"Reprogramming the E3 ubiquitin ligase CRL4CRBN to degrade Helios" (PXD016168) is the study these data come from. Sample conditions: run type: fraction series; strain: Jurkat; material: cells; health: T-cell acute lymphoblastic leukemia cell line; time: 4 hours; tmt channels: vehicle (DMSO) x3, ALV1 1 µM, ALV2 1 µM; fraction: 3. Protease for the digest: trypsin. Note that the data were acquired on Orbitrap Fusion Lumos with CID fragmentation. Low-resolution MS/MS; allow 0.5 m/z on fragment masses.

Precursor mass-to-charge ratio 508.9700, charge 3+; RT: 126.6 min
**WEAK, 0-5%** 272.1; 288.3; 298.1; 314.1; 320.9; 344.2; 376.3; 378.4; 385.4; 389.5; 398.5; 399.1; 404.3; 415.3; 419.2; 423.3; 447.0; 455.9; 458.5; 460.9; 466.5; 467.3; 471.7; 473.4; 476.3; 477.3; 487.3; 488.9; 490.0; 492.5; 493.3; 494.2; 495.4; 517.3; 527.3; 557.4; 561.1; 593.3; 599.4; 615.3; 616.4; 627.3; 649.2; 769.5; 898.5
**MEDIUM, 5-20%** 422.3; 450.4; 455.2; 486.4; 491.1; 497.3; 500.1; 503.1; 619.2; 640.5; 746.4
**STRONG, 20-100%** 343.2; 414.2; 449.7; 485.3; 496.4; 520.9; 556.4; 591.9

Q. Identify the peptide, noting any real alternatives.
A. [TMT6plex]-LLALEEAAAAPAR, very high

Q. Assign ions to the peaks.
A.
485.3,y5
556.4,y6 or b9++
591.9,y12++ or b10++
520.9,b8++
414.2,y4
449.7,b6++
343.2,y3 or b1
491.1,y10-H2O++ or y10-NH3++
500.1,y10++
486.4,y5 isotope
898.5,b6
627.3,y7
415.3,y4 isotope
769.5,b5
527.3,b3

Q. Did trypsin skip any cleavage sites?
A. The peptide contains none.

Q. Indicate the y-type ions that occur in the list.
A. y4, y5, y7 and y10.

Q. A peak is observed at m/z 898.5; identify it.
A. Ion: b6. m/z: 898.5. Corresponds to the first 6 residues (LLALEE), charge 1+.